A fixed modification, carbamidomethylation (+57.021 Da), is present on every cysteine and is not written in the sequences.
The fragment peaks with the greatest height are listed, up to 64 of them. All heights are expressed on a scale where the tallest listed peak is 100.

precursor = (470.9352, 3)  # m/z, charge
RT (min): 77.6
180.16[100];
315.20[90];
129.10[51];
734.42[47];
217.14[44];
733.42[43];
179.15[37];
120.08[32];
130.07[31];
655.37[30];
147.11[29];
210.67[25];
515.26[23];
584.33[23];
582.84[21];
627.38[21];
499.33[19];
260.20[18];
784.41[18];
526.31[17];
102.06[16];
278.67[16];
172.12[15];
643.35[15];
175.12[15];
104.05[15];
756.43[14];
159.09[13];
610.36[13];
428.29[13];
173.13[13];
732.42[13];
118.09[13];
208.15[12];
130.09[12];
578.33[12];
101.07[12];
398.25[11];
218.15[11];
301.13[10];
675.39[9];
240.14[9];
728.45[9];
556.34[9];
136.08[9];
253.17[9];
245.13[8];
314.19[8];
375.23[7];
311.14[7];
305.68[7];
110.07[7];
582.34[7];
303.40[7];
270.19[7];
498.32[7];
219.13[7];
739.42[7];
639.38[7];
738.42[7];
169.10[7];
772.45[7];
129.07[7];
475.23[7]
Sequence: LRQWAEQALPAK, probability 0.99
Theoretical neutral mass: 1409.7779 Da
Precursor mass error: +4.1 ppm
Cleavages seen: 10 of 11
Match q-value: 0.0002
Observed mass: 1409.784 Da
Residues whose order the peaks leave open: L1-R2
Fragment ions:
Imm-Q: 101.07
Imm-E: 102.06
y1-H2O: 129.10
y1-NH3: 130.09
y1: 147.11
Imm-W: 159.09
y2: 218.15
b2-NH3: 253.17
b2: 270.19
y3: 315.20
b3: 398.25
y4: 428.29
y5: 499.33
a4: 556.34
b4: 584.33
y6-NH3: 610.36
y6: 627.38
b5: 655.37
y7-H2O: 738.42
y7: 756.43
b6: 784.41

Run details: The sample was prepared from Drosophila melanogaster. Protease for the digest: trypsin. Fragmentation was carried out by HCD.